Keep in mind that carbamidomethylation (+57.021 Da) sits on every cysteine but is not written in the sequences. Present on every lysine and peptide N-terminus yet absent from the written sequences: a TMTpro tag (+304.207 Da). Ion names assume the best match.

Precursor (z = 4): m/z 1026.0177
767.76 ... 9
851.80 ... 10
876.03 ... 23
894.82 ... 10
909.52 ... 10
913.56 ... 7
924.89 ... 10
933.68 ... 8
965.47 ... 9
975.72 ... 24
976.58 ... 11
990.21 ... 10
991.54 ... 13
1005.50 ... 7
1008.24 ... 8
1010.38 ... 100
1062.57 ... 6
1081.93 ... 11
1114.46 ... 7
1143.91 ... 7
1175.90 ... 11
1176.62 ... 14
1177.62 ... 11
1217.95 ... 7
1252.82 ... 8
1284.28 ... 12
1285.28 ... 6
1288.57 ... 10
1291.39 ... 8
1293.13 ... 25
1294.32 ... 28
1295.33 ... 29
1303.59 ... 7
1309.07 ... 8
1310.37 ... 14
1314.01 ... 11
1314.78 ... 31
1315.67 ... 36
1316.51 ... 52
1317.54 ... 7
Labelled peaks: y9++ = 876.03 | y18+++ = 975.72 | y11++ = 990.21 | b6 = 1062.57 | b18++ = 1284.28
Assignment: LM(+15.99)QQLQDLEECREELDTDEYEETKK (very likely)
Modified residues: oxidation on M2
Calculated monoisotopic mass: 4100.0387 Da
Precursor error: +0.7 ppm
Taxon: Homo sapiens
Measured neutral mass: 4100.042 Da
Residues whose order the peaks leave open: L1-Q6, L8-E14, L15-D16, T17-D18, E19-K25

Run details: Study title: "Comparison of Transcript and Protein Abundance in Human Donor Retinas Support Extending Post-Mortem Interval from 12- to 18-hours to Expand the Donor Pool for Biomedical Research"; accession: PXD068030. Sampled organism(s): Homo sapiens. Protein cleavage by trypsin. Note that the data were acquired on Orbitrap Eclipse with CID fragmentation. Fragment masses are of low resolution, good to about 0.5 m/z.